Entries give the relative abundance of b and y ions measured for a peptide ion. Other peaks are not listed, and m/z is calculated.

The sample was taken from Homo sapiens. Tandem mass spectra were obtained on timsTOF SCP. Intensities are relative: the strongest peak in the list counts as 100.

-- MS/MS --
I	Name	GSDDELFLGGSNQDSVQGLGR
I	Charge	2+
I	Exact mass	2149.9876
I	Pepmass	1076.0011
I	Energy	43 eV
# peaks
> 345.224 62 <y3>
> 375.115 59 <b4>
> 402.246 72 <y4>
> 504.157 64 <b5>
> 530.305 36 <y5>
> 617.241 81 <b6>
> 629.373 58 <y6>
> 716.405 32 <y7>
> 764.310 35 <b7>
> 831.432 100 <y8>
> 877.394 35 <b8>
> 934.415 20 <b9>
> 991.437 43 <b10>
> 1160.565 65 <y11>
> 1274.608 19 <y13>
> 1534.761 83 <y15>

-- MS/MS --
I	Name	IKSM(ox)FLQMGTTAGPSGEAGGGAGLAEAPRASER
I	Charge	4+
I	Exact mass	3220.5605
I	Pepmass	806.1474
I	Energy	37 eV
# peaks
> 393.714 31 <y7++>
> 493.754 16 <y9++>
> 550.296 39 <y10++>
> 578.807 37 <y11++>
> 614.326 26 <y12++>
> 618.332 18 <y5>
> 623.322 14 <b5>
> 627.815 25 <b11++>
> 642.836 32 <y13++>
> 671.347 18 <y14++>
> 691.844 34 <b13++>
> 699.858 92 <y15++>
> 735.376 100 <y16++>
> 736.406 26 <b6>
> 740.370 31 <b14++>
> 799.898 27 <y17++>
> 812.397 52 <b16++>
> 828.408 32 <y18++>
> 864.465 11 <b7>
> 871.924 46 <y19++>
> 876.918 20 <b17++>
> 920.451 20 <y20++>
> 948.962 18 <y21++>
> 984.480 33 <y22++>
> 1052.527 11 <b9>
> 1179.559 18 <y26++>

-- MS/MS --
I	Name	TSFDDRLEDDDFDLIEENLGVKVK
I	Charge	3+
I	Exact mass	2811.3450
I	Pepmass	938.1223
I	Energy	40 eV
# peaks
> 374.276 97 <y3>
> 443.771 98 <y8++>
> 530.366 62 <y5>
> 564.835 64 <y10++>
> 597.749 66 <b10++>
> 643.450 24 <y6>
> 655.263 100 <b11++>
> 722.310 39 <b6>
> 728.797 53 <b12++>
> 757.493 58 <y7>
> 786.310 57 <b13++>
> 842.852 31 <b14++>
> 886.536 53 <y8>
> 964.437 37 <b8>
> 1015.578 52 <y9>
> 1128.662 22 <y10>

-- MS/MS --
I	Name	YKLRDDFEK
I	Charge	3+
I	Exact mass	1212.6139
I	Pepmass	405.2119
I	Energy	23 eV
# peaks
> 276.155 37 <y2>
> 396.206 43 <b6++>
> 405.193 72 <y6++>
> 405.250 8 <b3>
> 423.224 40 <y3>
> 461.735 100 <y7++>
> 525.783 81 <y8++>
> 534.261 73 <b8++>
> 538.251 71 <y4>
> 791.405 16 <b6>
> 809.379 47 <y6>
> 922.463 43 <y7>

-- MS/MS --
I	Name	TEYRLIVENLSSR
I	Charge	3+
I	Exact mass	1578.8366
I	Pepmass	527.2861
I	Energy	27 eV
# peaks
> 262.151 8 <y2>
> 275.635 26 <b4++>
> 332.177 24 <b5++>
> 349.183 95 <y3>
> 388.719 24 <b6++>
> 394.161 17 <b3>
> 438.253 22 <b7++>
> 462.267 78 <y4>
> 502.774 24 <b8++>
> 550.262 35 <b4>
> 576.310 100 <y5>
> 593.849 32 <y10++>
> 663.346 58 <b5>
> 675.380 75 <y11++>
> 705.353 63 <y6>
> 739.902 15 <y12++>
> 776.430 82 <b6>
> 804.421 16 <y7>
> 875.499 34 <b7>
> 917.505 9 <y8>
> 1004.541 17 <b8>
> 1030.589 14 <y9>
> 1118.584 10 <b9>

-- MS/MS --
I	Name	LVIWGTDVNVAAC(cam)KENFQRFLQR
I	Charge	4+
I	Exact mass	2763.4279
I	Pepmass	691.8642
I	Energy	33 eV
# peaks
> 213.160 100 <b2>
> 497.783 23 <y7++>
> 512.323 83 <b4>
> 569.345 9 <b5>
> 619.325 41 <y9++>
> 683.373 52 <y10++>
> 798.907 54 <y12++>
> 834.425 73 <y13++>
> 847.490 29 <y6>
> 883.960 67 <y14++>
> 884.488 57 <b8>
> 940.981 71 <y15++>
> 990.515 72 <y16++>
> 1048.029 49 <y17++>
> 1127.063 79 <y19++>

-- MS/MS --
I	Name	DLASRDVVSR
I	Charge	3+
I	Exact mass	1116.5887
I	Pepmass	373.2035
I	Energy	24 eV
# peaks
> 262.151 39 <y2>
> 361.219 60 <y3>
> 409.728 23 <y7++>
> 445.246 100 <y8++>
> 460.288 45 <y4>
> 501.788 25 <y9++>
> 575.315 40 <y5>